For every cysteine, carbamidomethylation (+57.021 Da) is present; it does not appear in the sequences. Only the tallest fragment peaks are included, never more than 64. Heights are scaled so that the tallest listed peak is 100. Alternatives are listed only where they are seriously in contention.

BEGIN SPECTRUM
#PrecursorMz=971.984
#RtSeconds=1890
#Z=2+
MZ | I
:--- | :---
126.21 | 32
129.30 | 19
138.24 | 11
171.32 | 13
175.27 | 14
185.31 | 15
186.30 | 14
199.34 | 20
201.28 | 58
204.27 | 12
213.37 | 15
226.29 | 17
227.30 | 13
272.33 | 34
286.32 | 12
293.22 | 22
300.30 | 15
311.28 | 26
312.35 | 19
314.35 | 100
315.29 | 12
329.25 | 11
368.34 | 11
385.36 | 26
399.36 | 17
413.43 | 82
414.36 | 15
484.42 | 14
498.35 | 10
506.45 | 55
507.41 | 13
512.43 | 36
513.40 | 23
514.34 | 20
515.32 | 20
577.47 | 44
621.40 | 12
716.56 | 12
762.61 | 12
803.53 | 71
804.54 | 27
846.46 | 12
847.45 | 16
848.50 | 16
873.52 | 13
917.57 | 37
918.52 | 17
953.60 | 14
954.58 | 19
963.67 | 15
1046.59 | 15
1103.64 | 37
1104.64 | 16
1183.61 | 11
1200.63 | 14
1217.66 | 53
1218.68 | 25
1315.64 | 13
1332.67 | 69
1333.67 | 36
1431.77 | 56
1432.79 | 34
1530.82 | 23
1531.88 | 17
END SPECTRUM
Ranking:
1. AEIVVVDNGENPEAPHPR (confidence 99%)
Modifications: none; Formula: C83H131N25O29; Theoretical neutral mass: 1941.9545 Da; Share of listed intensity explained: 67%; Bonds covered: 14 of 17; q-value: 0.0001; Source protein: V-type proton ATPase subunit a (A0A913XJT6); Location: 75-92; Organism: Exaiptasia diaphana; Measured neutral mass: 1941.953 Da
Ions assigned: 175.27 -> y1, 272.33 -> y2, 506.45 -> y4, 577.47 -> y5, 803.53 -> y7, 917.57 -> y8, 1046.59 -> y9, 1103.64 -> y10, 1217.66 -> y11, 1332.67 -> y12, 1431.77 -> y13, 716.56 -> y13^2+, 1530.82 -> y14, 201.28 -> b2, 314.35 -> b3, 413.43 -> b4, 512.43 -> b5, 1200.63 -> y11-17, 1315.64 -> y12-17, 286.32 -> a3, 385.36 -> a4, 484.42 -> a5, 414.36 -> b4 M+1, 507.41 -> y4 M+1, 804.54 -> y7 M+1, 918.52 -> y8 M+1, 1104.64 -> y10 M+1, 1218.68 -> y11 M+1, 1333.67 -> y12 M+1, 1432.79 -> y13 M+1, 1531.88 -> y14 M+1

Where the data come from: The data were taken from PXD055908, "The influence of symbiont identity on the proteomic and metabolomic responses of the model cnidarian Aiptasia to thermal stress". The sample material stems from Exaiptasia diaphana. Recorded for this sample: material: host tissue fraction (symbionts removed). Digestion: trypsin. Tandem mass spectra were obtained on Orbitrap Fusion Lumos by means of HCD fragmentation. The fragment scans are low resolution (about ±0.5 m/z).